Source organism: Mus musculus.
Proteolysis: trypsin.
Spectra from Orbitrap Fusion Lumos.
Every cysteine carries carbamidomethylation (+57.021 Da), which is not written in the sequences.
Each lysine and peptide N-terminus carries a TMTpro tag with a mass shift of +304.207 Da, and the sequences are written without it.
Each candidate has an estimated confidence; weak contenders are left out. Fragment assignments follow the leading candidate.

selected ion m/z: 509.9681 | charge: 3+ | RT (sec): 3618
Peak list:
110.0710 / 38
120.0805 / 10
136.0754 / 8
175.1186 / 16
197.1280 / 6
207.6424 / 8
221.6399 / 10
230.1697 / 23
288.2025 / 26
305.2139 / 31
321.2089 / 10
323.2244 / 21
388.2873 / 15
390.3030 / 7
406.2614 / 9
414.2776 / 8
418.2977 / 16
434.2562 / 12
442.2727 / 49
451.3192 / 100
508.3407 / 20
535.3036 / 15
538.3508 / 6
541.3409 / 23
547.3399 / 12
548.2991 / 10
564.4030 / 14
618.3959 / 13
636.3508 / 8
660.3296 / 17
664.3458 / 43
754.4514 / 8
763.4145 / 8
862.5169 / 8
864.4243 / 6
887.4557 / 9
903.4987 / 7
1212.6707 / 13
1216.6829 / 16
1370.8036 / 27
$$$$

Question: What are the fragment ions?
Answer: 305.2139 = cleaved tag, 406.2614 = b1, 451.3192 = y1, 535.3036 = b2, 564.4030 = y2, 636.3508 = a3, 664.3458 = b3, 763.4145 = b4

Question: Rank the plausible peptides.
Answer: TEEVSNLK
Match probability: 99%
Next best: none

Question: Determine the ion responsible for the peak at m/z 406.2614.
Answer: It is b1 at m/z 406.2614: the first residue (T), charge 1+.

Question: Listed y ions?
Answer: y1 and y2.

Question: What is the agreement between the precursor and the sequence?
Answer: The deviation from the calculated m/z of 509.9673 is +1.5 ppm.

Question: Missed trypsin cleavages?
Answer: Zero.